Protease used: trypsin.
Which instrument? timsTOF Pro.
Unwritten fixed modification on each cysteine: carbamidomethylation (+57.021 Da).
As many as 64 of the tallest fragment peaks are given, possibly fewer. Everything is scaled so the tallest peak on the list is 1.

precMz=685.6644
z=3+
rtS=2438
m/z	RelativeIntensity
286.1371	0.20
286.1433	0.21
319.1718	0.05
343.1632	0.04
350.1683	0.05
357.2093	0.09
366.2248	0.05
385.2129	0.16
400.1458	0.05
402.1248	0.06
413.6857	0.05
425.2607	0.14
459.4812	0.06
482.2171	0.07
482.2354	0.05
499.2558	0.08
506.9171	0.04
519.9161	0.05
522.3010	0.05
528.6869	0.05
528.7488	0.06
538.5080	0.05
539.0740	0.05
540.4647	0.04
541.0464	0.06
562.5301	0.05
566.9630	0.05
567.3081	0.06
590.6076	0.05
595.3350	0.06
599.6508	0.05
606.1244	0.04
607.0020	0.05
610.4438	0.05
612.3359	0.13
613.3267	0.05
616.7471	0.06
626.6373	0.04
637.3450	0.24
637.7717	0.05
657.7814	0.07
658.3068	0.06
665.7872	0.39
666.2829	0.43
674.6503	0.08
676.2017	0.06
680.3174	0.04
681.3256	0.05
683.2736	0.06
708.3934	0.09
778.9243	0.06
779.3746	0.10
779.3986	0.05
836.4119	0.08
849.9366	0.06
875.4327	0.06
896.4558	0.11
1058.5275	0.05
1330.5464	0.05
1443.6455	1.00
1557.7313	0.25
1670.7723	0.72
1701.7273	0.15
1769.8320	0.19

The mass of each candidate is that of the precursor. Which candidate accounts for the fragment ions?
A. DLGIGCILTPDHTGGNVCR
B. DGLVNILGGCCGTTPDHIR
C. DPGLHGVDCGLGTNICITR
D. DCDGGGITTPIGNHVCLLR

Which one? B, DGLVNILGGCCGTTPDHIR.

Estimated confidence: 99%
Annotation:
| m/z | ion |
|---|---|
| 425.26 | y3 |
| 637.35 | y5 |
| 319.17 | y5^2 |
| 896.46 | y8 |
| 528.75 | y9^2 |
| 1330.55 | y12 |
| 665.79 | y12^2 |
| 1443.65 | y13 |
| 1670.77 | y15 |
| 1769.83 | y16 |
| 286.14 | b3 |
| 385.21 | b4 |
| 499.26 | b5 |
| 612.34 | b6 |
| 482.22 | b5-17 |
| 708.39 | b7-17 |
| 666.28 | y12^2 13C |